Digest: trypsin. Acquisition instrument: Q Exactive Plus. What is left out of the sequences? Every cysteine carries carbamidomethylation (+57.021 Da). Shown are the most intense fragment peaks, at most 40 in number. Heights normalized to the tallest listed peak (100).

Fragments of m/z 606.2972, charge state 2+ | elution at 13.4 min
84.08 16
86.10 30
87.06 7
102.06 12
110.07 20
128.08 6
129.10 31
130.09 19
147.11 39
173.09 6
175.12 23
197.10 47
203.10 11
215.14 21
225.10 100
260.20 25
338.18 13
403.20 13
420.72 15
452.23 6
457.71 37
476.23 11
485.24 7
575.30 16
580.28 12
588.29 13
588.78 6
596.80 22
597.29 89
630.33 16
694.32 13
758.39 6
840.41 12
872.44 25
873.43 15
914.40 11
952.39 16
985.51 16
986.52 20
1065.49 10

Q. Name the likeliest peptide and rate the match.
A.
* ELEHQGEELK	0.99

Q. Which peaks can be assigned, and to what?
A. immonium K-NH3 = 84.08 | immonium L/I = 86.10 | a1 = 102.06 | immonium H = 110.07 | y1-H2O = 129.10 | y1-NH3 = 130.09 | y1 = 147.11 | a2 = 215.14 | y2 = 260.20 | y7(2+) = 420.72 | y8-H2O(2+) = 476.23 | y8(2+) = 485.24 | y5 = 575.30 | parent-H2O(2+) = 597.29 | b6 = 694.32 | y7 = 840.41 | b8 = 952.39 | b9 = 1065.49

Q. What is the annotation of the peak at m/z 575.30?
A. m/z 575.30: y5, the last 5 residues (GEELK), charge 1+.